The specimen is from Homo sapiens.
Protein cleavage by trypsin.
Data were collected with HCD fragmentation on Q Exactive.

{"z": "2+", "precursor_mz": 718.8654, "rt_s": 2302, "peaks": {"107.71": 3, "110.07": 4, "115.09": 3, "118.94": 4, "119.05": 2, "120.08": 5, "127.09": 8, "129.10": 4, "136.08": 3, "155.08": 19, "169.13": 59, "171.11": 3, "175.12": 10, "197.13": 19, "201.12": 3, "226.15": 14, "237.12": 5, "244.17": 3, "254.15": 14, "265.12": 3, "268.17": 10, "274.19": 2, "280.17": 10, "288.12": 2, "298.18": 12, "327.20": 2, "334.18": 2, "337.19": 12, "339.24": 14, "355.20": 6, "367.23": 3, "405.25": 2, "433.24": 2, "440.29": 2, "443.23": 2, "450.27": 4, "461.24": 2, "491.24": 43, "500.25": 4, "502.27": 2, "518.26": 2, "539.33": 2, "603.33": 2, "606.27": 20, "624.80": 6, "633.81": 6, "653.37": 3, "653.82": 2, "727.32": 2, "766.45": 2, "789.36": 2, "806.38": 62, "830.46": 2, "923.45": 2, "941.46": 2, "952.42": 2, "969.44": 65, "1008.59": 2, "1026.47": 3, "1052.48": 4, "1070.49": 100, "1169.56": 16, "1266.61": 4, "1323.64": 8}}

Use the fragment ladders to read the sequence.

The precursor has m/z 718.8654 and charge 2+, which gives a neutral mass of 1435.716 Da.

y series read C-terminus first; origin at water plus a proton (19.018):
y1 175.12: +156.10 = R
y2 274.19: +99.07 = V
y4 491.24: +217.05 = a gap (could be C(+57.02) + G, in either order)
y5 606.27: +115.03 = D
y7 806.38: +200.11 = a gap (could be L/I + S, or T + V, in either order)
y8 969.44: +163.06 = Y
y9 1070.49: +101.05 = T
y10 1169.56: +99.07 = V
y11 1266.61: +97.05 = P
y12 1323.64: +57.03 = G
Last y ion to whole peptide (MH+): 113.08 = L/I

The b ions, taken from the N-terminus, build up from a proton (1.007):
b2 171.11: +170.10 = a gap (could be A + V, or G + L/I, in either order)
b3 268.17: +97.06 = P
b4 367.23: +99.06 = V

Putting the steps together: LGPVTY[200.11 Da]D[217.05 Da]VR. This is not a full sequence. L is written for L/I.

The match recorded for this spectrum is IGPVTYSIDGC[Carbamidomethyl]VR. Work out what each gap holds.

SI weighs 200.116, for the gap of 200.11.
GC[Carbamidomethyl] weighs 217.052, for the gap of 217.05.
The whole peptide comes to 1435.713 Da, against 1435.716 measured.

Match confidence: 0.99
Peak assignments: 175.12 -> y1, 274.19 -> y2, 491.24 -> y4, 606.27 -> y5, 806.38 -> y7, 969.44 -> y8, 1070.49 -> y9, 1169.56 -> y10, 1266.61 -> y11, 633.81 -> y11 2+, 1323.64 -> y12, 171.11 -> b2, 268.17 -> b3, 367.23 -> b4, 789.36 -> y7-NH3, 952.42 -> y8-NH3, 1052.48 -> y9-H2O, 624.80 -> y11-H2O 2+, 450.27 -> b5-H2O, 339.24 -> a4, 127.09 -> int. GP-CO, 155.08 -> int. GP, 169.13 -> int. PV-CO, 197.13 -> int. PV, 201.12 -> int. VT, 237.12 -> int. TY-CO, 254.15 -> int. GPV, 265.12 -> int. TY, 280.17 -> int. PVT-H2O, 298.18 -> int. PVT, 355.20 -> int. GPVT, 461.24 -> int. PVTY, 136.08 -> immonium Y